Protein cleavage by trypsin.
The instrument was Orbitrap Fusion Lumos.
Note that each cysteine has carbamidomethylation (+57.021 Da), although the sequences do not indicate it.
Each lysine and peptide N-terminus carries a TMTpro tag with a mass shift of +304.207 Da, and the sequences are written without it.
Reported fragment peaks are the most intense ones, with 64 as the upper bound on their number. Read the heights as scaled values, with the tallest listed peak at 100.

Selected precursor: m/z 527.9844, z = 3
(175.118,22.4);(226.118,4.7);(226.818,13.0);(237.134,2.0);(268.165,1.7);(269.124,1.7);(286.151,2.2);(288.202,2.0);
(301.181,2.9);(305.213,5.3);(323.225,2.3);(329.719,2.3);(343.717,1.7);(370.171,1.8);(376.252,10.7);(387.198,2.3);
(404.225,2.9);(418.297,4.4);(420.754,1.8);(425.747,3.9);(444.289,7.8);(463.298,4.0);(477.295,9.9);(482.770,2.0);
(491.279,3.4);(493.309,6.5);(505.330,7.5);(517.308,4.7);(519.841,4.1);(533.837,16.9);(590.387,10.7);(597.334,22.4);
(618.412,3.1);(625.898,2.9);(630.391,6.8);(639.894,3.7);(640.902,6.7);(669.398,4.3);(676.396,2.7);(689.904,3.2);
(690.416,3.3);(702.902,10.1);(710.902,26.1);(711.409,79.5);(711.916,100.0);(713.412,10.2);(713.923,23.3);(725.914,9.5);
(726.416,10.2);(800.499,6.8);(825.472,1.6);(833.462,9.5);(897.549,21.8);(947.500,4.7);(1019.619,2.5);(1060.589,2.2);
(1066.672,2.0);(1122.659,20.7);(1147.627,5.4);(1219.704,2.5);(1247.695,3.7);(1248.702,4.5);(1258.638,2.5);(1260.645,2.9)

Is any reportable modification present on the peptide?
No reportable modification.

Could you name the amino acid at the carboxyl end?
Arginine, written R.

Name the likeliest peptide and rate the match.
LSINPRPPVER (99%)

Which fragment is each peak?
175.118 → y1
286.151 → y2-H2O
305.213 → intact tag
418.297 → b1
425.747 → y7(2+)
482.770 → y8(2+)
493.309 → b6(2+)
505.330 → b2
597.334 → y5
618.412 → b3
639.894 → b9(2+)
833.462 → y7-NH3
947.500 → y8-NH3
1060.589 → y9-NH3
1147.627 → y10-NH3
Likely interfering peptide: RPQPGLLLTQR, 3+, precursor 528.33. Ions: y3 404.225, y4 517.308, y5 630.391, y7 800.499, y8 897.549, b7 1066.672, y10 1122.659